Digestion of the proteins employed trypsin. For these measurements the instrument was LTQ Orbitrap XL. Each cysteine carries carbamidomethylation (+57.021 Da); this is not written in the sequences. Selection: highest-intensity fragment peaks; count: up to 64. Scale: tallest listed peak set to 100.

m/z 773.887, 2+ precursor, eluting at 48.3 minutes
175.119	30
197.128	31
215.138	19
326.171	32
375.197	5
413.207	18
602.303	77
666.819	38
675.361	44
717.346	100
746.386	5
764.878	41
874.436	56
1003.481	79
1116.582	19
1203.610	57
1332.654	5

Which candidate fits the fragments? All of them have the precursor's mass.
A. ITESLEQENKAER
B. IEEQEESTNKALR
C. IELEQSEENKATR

A
Matched b and y fragment ions: 12 for A, 2 for B and 2 for C.

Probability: 0.99
Peak assignments: 175.119 -> y1, 197.128 -> b2-H2O, 215.138 -> b2, 326.171 -> b3-H2O, 375.197 -> y3, 413.207 -> b4-H2O, 602.303 -> y10^2, 666.819 -> y11^2, 717.346 -> y12^2, 746.386 -> y6, 764.878 -> prec-H2O^2, 874.436 -> y7, 1003.481 -> y8, 1116.582 -> y9, 1203.610 -> y10, 1332.654 -> y11